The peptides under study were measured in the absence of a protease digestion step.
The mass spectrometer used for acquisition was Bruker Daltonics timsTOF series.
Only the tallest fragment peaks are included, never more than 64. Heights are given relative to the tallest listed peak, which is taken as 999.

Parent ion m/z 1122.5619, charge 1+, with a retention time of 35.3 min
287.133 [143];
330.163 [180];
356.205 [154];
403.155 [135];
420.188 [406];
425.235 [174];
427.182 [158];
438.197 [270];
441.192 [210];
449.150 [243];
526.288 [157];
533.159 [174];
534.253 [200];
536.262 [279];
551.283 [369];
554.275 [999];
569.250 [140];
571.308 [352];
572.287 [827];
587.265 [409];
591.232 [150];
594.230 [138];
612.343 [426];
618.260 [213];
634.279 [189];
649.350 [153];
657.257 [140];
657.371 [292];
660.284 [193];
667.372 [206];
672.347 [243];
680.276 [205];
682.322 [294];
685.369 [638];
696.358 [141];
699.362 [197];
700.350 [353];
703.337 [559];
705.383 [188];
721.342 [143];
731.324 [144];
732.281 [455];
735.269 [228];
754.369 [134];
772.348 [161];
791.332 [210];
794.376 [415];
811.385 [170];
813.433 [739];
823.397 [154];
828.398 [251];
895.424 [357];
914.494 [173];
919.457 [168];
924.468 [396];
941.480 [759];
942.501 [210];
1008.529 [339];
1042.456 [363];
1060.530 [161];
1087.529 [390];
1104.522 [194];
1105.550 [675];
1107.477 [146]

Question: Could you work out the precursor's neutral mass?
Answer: Computed: 1121.555 Da. Method: (m/z − 1.00728) × 1.

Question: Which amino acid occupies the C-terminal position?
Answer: Y = tyrosine.

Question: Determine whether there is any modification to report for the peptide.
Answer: No, nothing to report.

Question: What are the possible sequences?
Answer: EIISELQQY
Reliability: secure, 99%

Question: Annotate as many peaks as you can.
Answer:
m/z 330.163: internal-ISE
m/z 356.205: b3
m/z 420.188: y3-H2O
m/z 425.235: b4-H2O
m/z 438.197: y3
m/z 534.253: y4-NH3
m/z 551.283: y4
m/z 554.275: b5-H2O
m/z 572.287: b5
m/z 657.371: a6
m/z 667.372: b6-H2O
m/z 685.369: b6
m/z 813.433: b7
m/z 924.468: b8-NH3
m/z 941.480: b8
m/z 1104.522: precursor-H2O
m/z 1105.550: precursor-NH3

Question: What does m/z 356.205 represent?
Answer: The m/z 356.205 peak is b3, meaning the first 3 residues (EII), charge 1+.

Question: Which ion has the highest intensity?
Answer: The peak at m/z 554.275 is the ion b5-H2O, which here means the first 5 residues (EIISE), charge 1+ after loss of water.